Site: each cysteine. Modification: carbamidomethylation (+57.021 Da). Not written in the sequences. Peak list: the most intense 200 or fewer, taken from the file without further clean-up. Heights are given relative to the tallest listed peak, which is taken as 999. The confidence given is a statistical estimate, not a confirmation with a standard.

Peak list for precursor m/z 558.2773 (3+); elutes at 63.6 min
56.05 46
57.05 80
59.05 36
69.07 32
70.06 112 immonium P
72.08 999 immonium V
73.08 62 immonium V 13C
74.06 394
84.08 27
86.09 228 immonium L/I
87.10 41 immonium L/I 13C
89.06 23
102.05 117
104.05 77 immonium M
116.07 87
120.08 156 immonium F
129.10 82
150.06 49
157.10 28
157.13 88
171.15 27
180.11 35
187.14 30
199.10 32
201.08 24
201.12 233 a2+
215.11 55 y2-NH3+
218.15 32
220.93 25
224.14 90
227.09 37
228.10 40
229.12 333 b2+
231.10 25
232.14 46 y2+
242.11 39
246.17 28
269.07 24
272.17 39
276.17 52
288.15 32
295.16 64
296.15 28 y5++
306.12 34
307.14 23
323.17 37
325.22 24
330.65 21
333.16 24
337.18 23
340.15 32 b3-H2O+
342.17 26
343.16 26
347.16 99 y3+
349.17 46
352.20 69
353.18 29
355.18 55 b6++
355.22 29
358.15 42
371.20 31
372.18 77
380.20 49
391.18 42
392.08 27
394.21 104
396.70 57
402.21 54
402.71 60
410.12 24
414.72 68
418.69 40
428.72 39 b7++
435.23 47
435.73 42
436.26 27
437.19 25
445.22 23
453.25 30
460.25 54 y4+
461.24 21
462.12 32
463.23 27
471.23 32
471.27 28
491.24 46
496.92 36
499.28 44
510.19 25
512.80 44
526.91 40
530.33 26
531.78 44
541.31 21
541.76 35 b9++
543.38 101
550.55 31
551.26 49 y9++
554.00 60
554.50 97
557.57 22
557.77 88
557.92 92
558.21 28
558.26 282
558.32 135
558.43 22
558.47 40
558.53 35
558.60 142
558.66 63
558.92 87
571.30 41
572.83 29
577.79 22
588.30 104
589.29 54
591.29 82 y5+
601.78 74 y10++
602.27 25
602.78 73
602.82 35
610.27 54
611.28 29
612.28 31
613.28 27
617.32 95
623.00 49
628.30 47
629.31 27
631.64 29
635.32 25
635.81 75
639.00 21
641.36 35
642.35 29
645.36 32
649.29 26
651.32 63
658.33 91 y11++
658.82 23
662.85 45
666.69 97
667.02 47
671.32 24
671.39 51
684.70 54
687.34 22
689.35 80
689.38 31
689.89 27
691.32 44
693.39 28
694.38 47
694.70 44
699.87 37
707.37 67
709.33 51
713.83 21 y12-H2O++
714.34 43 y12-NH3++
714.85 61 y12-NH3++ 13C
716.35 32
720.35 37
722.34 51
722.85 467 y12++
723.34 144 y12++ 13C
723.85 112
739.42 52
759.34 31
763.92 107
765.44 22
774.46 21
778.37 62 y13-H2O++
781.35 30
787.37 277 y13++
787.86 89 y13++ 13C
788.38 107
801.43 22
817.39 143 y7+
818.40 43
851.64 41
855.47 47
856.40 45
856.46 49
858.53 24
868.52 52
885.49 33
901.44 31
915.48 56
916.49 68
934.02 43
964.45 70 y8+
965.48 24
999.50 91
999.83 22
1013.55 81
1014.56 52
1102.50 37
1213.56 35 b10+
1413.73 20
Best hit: VEELTHFPEMLDGR 0.90
PTMs: none; Calculated monoisotopic mass: 1671.7927 Da; Bond coverage: 11 of 13

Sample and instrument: Organism of origin: Morus alba. Experimental condition: material: suspension culture cells; extract: total protein, phenol extraction, tryptic digest; time: 72 h. Protease for the digest: trypsin. Fragmentation by CID; spectra measured on 6550 iFunnel Q-TOF LC/MS.